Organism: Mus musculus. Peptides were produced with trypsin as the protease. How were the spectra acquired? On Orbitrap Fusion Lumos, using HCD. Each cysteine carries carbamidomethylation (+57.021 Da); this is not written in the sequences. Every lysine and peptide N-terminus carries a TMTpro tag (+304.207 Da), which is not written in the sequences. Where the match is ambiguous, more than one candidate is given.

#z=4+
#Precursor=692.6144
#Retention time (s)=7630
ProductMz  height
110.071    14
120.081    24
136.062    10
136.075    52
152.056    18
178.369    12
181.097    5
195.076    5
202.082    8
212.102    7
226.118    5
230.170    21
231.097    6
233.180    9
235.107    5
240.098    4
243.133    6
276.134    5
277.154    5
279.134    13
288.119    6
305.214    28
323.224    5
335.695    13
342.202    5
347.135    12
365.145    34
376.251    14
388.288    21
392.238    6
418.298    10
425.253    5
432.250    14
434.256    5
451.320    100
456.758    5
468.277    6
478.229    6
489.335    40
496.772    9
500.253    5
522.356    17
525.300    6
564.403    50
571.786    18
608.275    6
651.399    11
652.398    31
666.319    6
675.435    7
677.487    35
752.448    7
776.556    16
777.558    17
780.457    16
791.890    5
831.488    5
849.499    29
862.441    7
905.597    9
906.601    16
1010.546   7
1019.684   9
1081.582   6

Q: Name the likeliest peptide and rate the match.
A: ALYQTEAFTADFQQPTEAK
How sure: 99%
Other possibilities: -

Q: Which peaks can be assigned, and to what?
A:
immonium F 120.081
immonium Y 136.075
internal TAD 288.119
intact tag 305.214
b1 376.251
y5^2 425.253
y1 451.320
b2 489.335
y2 522.356
y3 651.399
b3 652.398
y4 752.448
b4 780.457
y5-H2O 831.488
y5 849.499
b6 1010.546
b7 1081.582

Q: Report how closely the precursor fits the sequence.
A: The computed m/z is 692.6163; the error is therefore -2.8 ppm.

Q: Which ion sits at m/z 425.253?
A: The peak at m/z 425.253 is y5^2: the last 5 residues (PTEAK), charge 2+.